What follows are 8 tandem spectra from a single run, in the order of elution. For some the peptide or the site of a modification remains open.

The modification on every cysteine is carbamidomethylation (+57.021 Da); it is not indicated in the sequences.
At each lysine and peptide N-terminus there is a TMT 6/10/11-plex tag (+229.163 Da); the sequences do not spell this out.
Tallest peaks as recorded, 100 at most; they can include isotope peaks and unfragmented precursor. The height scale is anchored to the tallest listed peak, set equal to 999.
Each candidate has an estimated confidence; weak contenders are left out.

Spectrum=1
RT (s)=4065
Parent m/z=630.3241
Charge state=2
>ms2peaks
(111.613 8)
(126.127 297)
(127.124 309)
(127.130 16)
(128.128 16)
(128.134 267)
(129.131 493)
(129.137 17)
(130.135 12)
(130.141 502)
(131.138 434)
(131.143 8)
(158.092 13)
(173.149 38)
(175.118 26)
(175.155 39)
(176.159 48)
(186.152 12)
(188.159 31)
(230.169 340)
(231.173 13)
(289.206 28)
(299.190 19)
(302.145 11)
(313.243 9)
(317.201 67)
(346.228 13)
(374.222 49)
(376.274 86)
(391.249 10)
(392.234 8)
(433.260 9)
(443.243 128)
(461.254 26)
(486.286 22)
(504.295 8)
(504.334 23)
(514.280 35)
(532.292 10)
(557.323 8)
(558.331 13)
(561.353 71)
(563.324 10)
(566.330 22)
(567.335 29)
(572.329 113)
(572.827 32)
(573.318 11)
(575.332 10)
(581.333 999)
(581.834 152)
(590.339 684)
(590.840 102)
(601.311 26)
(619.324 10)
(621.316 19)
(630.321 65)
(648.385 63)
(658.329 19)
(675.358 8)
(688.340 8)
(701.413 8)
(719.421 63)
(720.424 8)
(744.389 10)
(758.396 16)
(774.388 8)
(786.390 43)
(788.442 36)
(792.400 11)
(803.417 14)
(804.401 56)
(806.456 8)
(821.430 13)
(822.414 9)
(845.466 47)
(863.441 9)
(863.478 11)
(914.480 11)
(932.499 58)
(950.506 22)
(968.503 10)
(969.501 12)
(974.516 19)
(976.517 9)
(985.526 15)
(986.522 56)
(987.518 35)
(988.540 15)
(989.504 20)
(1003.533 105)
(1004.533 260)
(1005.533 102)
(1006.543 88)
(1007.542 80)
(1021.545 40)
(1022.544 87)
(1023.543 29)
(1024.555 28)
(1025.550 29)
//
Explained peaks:
y1 +K 376.274
y2 +Q 504.334
y3 +G 561.353
y4 +S 648.385
y5 +A 719.421
b1 +S 317.201
b2 +G 374.222
y5-H2O 701.413
y6-H3PO4 788.442
y7-H3PO4 845.466
b3-H3PO4 443.243
b4-H3PO4 514.280
b5-H3PO4 601.311
b6-H3PO4 658.329
b7-H3PO4 786.390
a1 289.206
a2 346.228
precursor-H3PO4^2+ 581.333
precursor-H2O^2+ 621.316
precursor^2+ 630.321
tag ion 230.169
reporter ion 126.127
reporter ion 127.124
reporter ion 127.130
reporter ion 128.128
reporter ion 128.134
reporter ion 129.131
reporter ion 129.137
reporter ion 130.135
reporter ion 130.141
reporter ion 131.138
reporter ion 131.143
tag ion isotope 231.173
precursor-H3PO4^2+ isotope 581.834
y5 isotope 720.424
Putative peptide: SGS[Phospho]ASGQK
Conf.: very strong, 99%
Elemental formula: C43[13C]8H89N12[15N]2O20P
Intensity explained: 64%
Cleavages seen: 7 of 7

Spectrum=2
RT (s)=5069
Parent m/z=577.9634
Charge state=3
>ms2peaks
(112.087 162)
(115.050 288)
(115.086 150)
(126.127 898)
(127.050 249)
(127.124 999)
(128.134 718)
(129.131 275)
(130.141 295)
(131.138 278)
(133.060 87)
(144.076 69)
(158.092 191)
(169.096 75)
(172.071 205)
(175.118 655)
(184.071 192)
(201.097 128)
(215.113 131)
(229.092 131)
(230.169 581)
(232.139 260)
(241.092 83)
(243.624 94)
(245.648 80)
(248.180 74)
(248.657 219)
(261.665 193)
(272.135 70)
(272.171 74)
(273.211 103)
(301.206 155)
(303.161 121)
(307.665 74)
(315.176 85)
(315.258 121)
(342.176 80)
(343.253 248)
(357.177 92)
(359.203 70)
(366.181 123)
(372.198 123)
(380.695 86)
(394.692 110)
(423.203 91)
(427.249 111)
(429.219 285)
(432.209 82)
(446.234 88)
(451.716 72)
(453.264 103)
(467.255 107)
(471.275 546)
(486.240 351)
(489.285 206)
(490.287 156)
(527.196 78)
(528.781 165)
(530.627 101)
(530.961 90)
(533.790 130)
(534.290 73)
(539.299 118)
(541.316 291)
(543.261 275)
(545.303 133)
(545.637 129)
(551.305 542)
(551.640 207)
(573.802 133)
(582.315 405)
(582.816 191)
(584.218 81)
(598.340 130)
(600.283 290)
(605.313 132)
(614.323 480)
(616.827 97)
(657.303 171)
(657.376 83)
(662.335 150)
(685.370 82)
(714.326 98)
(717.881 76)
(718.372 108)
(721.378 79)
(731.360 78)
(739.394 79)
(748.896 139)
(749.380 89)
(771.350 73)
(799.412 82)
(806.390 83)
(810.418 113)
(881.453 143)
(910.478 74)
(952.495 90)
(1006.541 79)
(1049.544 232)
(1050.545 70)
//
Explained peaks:
y1 +R 175.118
y3 +PS 359.203
y4 +S 446.234
y6 +PA 614.323
y6^2+ 307.665
y11^2+ 533.790
y12^2+ +P 582.315
b1 +A 301.206
y1-NH3 158.092
y3-NH3 342.176
y8-NH3 810.418
y9-NH3 881.453
y10-NH3 952.495
y11-NH3 1049.544
y12-NH3^2+ 573.802
y13-H3PO4^2+ 616.827
y13-NH3^2+ 657.303
b3-H3PO4 471.275
a1 273.211
precursor-H3PO4^3+ 545.303
imm R-NH3 112.087
tag ion 230.169
reporter ion 126.127
reporter ion 127.124
reporter ion 128.134
reporter ion 129.131
reporter ion 130.141
reporter ion 131.138
y11^2+ isotope 534.290
precursor-H3PO4^3+ isotope 545.637
y12^2+ isotope 582.816
y11-NH3 isotope 1050.545
Putative peptide: ATS[Phospho]PPAAGRPASPSR
Conf.: strong, 95%
Elemental formula: C67[13C]4H120N22[15N]O25P
Intensity explained: 48%
Cleavages seen: 7 of 14

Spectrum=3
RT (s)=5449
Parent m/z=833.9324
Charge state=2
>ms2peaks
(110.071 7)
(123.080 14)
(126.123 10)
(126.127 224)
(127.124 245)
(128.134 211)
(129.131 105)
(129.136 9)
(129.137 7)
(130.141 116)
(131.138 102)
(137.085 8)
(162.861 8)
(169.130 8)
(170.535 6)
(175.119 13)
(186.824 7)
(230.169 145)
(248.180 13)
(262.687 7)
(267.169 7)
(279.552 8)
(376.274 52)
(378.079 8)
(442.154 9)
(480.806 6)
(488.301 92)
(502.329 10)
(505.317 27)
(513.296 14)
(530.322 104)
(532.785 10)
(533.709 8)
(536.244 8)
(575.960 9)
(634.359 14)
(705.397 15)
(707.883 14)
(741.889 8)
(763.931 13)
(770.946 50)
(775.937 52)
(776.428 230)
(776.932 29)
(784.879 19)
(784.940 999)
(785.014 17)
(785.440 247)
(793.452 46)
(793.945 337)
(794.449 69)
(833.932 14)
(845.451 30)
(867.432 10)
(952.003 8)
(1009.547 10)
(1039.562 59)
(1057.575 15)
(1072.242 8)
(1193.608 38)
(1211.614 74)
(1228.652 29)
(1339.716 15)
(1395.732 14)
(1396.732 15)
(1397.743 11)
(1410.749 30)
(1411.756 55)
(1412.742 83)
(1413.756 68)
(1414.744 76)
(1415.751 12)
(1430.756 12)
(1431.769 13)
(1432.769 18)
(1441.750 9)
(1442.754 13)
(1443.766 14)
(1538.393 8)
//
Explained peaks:
y1 +K 376.274
y2 +E 505.317
y3 +E 634.359
y4 +A 705.397
y5 +A 776.428
b3 +GSR 530.322
y6-H3PO4 845.451
y8-H3PO4 1039.562
b3-NH3 513.296
b6-H3PO4 793.452
b9-H3PO4^2+ 532.785
b10-H3PO4 1193.608
a3 502.329
precursor-H3PO4^2+ 784.940
precursor^2+ 833.932
tag ion 230.169
reporter ion 126.123
reporter ion 126.127
reporter ion 127.124
reporter ion 128.134
reporter ion 129.131
reporter ion 129.136
reporter ion 129.137
reporter ion 130.141
reporter ion 131.138
precursor-H3PO4^2+ isotope 785.440
Putative peptide: GSRPPS[Phospho]AAEEK
Conf.: very strong, 99%
Elemental formula: C62[13C]8H118N17[15N]2O25P
Intensity explained: 68%
Cleavages seen: 6 of 10

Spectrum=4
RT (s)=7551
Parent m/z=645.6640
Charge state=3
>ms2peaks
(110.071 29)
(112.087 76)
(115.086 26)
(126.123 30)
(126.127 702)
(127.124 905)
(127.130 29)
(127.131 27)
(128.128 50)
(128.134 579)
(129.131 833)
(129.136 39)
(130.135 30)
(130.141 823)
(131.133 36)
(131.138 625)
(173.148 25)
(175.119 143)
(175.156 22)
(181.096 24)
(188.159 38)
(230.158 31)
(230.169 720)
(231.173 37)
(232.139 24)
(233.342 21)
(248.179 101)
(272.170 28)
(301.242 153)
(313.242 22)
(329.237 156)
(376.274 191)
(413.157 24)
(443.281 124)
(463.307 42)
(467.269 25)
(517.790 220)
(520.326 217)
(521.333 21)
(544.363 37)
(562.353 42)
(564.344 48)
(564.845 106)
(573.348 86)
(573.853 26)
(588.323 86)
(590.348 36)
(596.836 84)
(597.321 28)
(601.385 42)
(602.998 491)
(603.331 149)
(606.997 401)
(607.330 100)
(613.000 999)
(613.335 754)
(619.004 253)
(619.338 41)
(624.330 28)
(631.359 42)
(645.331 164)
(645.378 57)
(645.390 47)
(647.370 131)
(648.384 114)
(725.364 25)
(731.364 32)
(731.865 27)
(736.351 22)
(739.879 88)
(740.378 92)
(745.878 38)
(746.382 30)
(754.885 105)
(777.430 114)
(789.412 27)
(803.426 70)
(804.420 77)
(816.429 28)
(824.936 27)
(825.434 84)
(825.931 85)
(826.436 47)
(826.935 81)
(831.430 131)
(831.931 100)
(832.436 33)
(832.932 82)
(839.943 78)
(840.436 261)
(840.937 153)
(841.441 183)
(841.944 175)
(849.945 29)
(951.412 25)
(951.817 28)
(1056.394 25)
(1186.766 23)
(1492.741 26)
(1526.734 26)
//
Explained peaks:
y1 +K 376.274
y2 +S 463.307
y3 +G 520.326
y4 +Q 648.384
y5 +E 777.430
y6^2+ +R 467.269
y7^2+ +T 517.790
b1 +V 329.237
b2 +N 443.281
b3 +F 590.348
b4 +G 647.370
y4-NH3 631.359
y10-H3PO4^2+ 624.330
y12-H3PO4^2+ 754.885
b6-H3PO4 803.426
b12-H3PO4^2+ 731.364
a1 301.242
a3 562.353
precursor-H3PO4^3+ 613.000
imm R-NH3 112.087
tag ion 230.169
reporter ion 126.123
reporter ion 126.127
reporter ion 127.124
reporter ion 127.130
reporter ion 127.131
reporter ion 128.128
reporter ion 128.134
reporter ion 129.131
reporter ion 129.136
reporter ion 130.135
reporter ion 130.141
reporter ion 131.133
reporter ion 131.138
tag ion isotope 231.173
y3 isotope 521.333
precursor-H3PO4^3+ isotope 613.335
b12-H3PO4^2+ isotope 731.865
Putative peptide: VNFGSS[Phospho]TREQGSK
Conf.: weak, 60%
Not ruled out: VNFGS[Phospho]STREQGSK (very weak, 35%)
The peaks do not settle the modification site.

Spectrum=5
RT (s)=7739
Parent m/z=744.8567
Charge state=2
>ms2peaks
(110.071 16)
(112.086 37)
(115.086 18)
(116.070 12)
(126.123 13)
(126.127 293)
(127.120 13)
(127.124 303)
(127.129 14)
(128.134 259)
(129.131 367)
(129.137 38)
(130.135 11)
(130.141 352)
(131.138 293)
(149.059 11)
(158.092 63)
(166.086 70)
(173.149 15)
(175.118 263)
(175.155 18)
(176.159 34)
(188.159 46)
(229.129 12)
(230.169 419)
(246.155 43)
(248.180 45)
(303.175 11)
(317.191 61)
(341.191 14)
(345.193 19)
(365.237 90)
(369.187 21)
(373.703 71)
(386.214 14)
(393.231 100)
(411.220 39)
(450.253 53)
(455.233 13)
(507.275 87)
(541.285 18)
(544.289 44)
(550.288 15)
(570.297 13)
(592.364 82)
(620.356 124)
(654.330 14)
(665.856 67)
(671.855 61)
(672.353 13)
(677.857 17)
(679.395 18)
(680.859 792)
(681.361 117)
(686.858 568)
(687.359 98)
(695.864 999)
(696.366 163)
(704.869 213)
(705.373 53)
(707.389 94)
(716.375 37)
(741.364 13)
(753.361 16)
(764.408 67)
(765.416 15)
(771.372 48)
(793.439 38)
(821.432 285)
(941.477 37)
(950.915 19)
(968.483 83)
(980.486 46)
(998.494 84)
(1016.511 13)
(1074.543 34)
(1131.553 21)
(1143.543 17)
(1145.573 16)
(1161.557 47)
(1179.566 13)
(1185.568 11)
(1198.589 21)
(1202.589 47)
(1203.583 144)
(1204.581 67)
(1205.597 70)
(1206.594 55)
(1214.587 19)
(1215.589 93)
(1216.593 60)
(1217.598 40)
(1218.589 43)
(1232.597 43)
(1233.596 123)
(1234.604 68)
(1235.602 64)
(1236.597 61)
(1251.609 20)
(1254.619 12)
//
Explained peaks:
y1 +R 175.118
y2 +A 246.155
y3 +A 317.191
b1 +Y 393.231
b2 +G 450.253
b3 +G 507.275
b4 +L 620.356
b5 +S 707.389
b6 +G 764.408
b7 +G 821.432
y1-NH3 158.092
y2-NH3 229.129
y4-H3PO4 386.214
y6-H3PO4 570.297
y9-H3PO4 771.372
y11-H3PO4 941.477
y12-H3PO4 998.494
b10-H3PO4 1074.543
b11-H3PO4 1145.573
a1 365.237
a4 592.364
a5 679.395
a7 793.439
precursor-H3PO4^2+ 695.864
imm R-NH3 112.086
tag ion 230.169
reporter ion 126.123
reporter ion 126.127
reporter ion 127.120
reporter ion 127.124
reporter ion 127.129
reporter ion 128.134
reporter ion 129.131
reporter ion 129.137
reporter ion 130.135
reporter ion 130.141
reporter ion 131.138
precursor-H3PO4^2+ isotope 696.366
b6 isotope 765.416
Putative peptide: YGGLSGGPSS[Phospho]AAR
Conf.: strong, 95%
Elemental formula: C57[13C]4H99N17[15N]O23P
Intensity explained: 57%
Cleavages seen: 10 of 12

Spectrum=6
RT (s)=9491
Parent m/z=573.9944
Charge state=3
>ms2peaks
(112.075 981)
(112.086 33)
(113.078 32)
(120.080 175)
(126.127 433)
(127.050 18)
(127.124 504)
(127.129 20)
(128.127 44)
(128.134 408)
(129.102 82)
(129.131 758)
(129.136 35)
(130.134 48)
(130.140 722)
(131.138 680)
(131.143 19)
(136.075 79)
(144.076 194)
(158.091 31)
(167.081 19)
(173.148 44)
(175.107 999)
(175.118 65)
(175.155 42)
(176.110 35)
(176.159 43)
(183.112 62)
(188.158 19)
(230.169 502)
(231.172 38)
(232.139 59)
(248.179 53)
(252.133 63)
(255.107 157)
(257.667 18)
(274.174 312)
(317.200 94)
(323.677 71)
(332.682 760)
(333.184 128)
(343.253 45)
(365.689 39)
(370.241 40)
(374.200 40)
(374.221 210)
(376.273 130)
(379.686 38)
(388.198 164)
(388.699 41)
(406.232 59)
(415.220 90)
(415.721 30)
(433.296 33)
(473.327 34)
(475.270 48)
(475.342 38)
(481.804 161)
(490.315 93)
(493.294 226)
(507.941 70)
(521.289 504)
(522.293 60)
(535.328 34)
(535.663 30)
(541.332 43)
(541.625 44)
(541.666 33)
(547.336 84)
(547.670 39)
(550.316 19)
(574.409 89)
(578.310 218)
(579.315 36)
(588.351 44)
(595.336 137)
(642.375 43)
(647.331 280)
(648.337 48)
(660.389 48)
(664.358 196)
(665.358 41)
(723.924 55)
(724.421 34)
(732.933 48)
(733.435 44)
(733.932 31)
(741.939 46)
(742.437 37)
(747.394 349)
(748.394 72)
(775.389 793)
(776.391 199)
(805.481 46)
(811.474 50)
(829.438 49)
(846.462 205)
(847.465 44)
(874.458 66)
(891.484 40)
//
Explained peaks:
y1 +K 376.273
y2 +G 433.296
y3 +G 490.315
y5^2+ +S[Phospho]T 379.686
b1 +L 343.253
b4^2+ +KFD 481.804
y5-H3PO4 660.389
precursor-H3PO4^3+ 541.332
imm F 120.080
tag ion 230.169
reporter ion 126.127
reporter ion 127.124
reporter ion 127.129
reporter ion 128.127
reporter ion 128.134
reporter ion 129.131
reporter ion 129.136
reporter ion 130.134
reporter ion 130.140
reporter ion 131.138
reporter ion 131.143
tag ion isotope 231.172
precursor-H3PO4^3+ isotope 541.666
Putative peptide: LKFDS[Phospho]TGGK
Conf.: weak, 50%
Not ruled out: LKFDST[Phospho]GGK (weak, 40%)
The peaks do not settle the modification site.

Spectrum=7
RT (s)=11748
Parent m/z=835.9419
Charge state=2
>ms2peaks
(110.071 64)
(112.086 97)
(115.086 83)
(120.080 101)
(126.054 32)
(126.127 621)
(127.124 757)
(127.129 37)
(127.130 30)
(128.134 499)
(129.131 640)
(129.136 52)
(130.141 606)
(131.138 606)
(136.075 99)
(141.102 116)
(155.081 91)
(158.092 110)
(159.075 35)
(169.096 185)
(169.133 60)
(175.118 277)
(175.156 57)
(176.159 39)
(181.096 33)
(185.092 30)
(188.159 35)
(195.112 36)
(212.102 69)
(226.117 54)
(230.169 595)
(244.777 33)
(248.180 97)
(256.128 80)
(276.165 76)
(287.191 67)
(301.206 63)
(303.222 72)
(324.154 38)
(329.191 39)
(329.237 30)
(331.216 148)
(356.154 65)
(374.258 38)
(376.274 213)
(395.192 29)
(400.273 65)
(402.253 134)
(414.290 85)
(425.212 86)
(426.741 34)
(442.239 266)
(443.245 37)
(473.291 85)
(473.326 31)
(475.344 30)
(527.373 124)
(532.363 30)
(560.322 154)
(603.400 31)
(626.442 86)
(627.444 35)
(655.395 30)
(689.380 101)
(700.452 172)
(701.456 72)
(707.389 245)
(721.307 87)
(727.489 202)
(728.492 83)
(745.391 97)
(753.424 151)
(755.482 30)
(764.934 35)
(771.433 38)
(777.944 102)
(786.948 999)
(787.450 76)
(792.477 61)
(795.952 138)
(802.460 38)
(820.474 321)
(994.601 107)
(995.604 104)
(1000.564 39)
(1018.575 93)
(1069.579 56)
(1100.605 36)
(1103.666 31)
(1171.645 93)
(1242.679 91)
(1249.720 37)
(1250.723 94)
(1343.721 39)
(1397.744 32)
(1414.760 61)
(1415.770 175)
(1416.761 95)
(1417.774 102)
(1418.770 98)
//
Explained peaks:
y1 +R 175.118
y2 +T 276.165
b1 +T 331.216
b2 +A 402.253
b3 +A 473.291
b4 +S 560.322
b5 +F 707.389
b6 +L 820.474
b8 +PT 1018.575
y1-NH3 158.092
y4-H3PO4 442.239
y7-H3PO4 753.424
y10-H3PO4 1100.605
y11-H3PO4 1171.645
y12-H3PO4 1242.679
b5-H2O 689.380
b6-H2O 802.460
b8-H2O 1000.564
a1 303.222
a2 374.258
a6 792.477
precursor-H3PO4^2+ 786.948
internal-AS 159.075
imm R-NH3 112.086
imm F 120.080
tag ion 230.169
reporter ion 126.127
reporter ion 127.124
reporter ion 127.129
reporter ion 127.130
reporter ion 128.134
reporter ion 129.131
reporter ion 129.136
reporter ion 130.141
reporter ion 131.138
y4-H3PO4 isotope 443.245
precursor-H3PO4^2+ isotope 787.450
Putative peptide: TAASFLPTIPS[Phospho]TR
Conf.: moderate, 80%
Not ruled out: TAASFLPT[Phospho]IPSTR (very weak, 15%)
The peaks do not settle the modification site.

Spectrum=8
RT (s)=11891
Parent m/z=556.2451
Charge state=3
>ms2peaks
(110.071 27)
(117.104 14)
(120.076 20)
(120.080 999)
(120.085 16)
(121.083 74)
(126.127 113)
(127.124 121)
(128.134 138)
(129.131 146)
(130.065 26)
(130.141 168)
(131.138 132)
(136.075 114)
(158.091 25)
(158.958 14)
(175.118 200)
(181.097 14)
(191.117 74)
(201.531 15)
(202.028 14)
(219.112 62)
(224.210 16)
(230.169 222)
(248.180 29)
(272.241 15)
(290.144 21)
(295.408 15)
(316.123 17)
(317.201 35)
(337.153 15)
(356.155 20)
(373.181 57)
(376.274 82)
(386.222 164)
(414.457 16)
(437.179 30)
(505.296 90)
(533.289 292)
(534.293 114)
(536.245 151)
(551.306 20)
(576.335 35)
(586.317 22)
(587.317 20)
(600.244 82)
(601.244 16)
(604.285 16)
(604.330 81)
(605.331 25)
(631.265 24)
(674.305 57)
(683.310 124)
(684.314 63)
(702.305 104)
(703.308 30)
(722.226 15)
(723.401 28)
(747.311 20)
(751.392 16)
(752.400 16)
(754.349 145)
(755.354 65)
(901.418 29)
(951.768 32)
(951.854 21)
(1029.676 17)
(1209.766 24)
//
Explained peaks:
y1 +R 175.118
y2 +D 290.144
y3 +M[Oxidation] 437.179
y4 +Y 600.244
y5 +F 747.311
b1 +S 317.201
b3 +S[Phospho]F 631.265
b4 +A 702.305
y1-NH3 158.091
y3-CH4SO 373.181
y4-CH4SO 536.245
y5-CH4SO 683.310
y6-CH4SO 754.349
y7-CH4SO 901.418
b2-H3PO4 386.222
b3-H3PO4 533.289
b4-H3PO4 604.330
b5-H3PO4 751.392
a4 674.305
internal-FA-CO 191.117
internal-FA 219.112
imm F 120.080
imm Y 136.075
tag ion 230.169
reporter ion 126.127
reporter ion 127.124
reporter ion 128.134
reporter ion 129.131
reporter ion 130.141
reporter ion 131.138
imm F isotope 121.083
b3-H3PO4 isotope 534.293
y4 isotope 601.244
b4-H3PO4 isotope 605.331
y5-CH4SO isotope 684.314
b4 isotope 703.308
y6-CH4SO isotope 755.354
Putative peptide: SS[Phospho]FAFAFYM[Oxidation]DR
Conf.: strong, 95%
Elemental formula: C71[13C]4H105N15[15N]O23PS
Intensity explained: 85%
Cleavages seen: 8 of 10

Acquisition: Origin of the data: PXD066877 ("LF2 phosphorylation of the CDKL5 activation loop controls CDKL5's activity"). The analysed material came from Chlamydomonas reinhardtii. Sample conditions: method: TMT 6-plex, Q Exactive Plus. Enzyme: trypsin. The method of fragmentation was HCD.